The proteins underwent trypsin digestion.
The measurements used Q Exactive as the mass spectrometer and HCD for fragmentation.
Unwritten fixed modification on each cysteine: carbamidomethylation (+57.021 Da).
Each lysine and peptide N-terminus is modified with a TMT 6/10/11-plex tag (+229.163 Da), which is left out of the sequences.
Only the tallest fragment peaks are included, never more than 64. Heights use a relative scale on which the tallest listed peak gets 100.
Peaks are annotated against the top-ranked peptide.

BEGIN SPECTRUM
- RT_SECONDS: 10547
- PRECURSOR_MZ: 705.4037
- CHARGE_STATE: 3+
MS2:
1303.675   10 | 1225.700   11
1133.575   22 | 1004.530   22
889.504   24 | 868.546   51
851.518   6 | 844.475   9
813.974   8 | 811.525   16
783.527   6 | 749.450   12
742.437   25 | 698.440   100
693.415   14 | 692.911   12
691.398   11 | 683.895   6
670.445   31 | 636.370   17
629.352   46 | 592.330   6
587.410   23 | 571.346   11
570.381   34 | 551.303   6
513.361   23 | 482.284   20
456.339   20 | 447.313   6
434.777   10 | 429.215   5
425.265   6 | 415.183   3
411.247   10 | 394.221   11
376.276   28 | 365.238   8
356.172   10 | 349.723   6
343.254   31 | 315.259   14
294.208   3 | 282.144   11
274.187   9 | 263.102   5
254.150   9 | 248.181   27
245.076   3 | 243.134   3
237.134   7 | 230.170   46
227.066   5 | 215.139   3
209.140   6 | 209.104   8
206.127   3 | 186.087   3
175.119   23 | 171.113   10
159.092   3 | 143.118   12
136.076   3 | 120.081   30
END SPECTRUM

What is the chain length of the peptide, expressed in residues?
It has 17 residues.

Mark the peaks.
[(175.12, "y1"), (274.19, "y2"), (411.25, "y3"), (206.13, "y3^2"), (482.28, "y4"), (629.35, "y5"), (742.44, "y6"), (889.50, "y7"), (1004.53, "y8"), (1133.58, "y9"), (1303.68, "y11"), (343.25, "b1"), (456.34, "b2"), (513.36, "b3"), (570.38, "b4"), (698.44, "b5"), (811.53, "b6"), (868.55, "b7"), (1225.70, "b10"), (394.22, "y3-17"), (851.52, "b7-17"), (315.26, "a1"), (670.45, "a5"), (783.53, "a6"), (143.12, "int. LG-28"), (171.11, "int. LG"), (186.09, "int. GQ"), (209.10, "int. AH"), (209.14, "int. HV-28"), (215.14, "int. LE-28"), (227.07, "int. ED-18"), (237.13, "int. HV"), (243.13, "int. LE"), (245.08, "int. ED"), (263.10, "int. DF"), (356.17, "int. FAH"), (415.18, "int. GLED"), (120.08, "F immonium"), (230.17, "intact tag")]

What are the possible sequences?
LLGGQIGLEDFIFAHVR
How sure: confident

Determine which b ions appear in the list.
b1, b2, b3, b4, b5, b6, b7 and b10.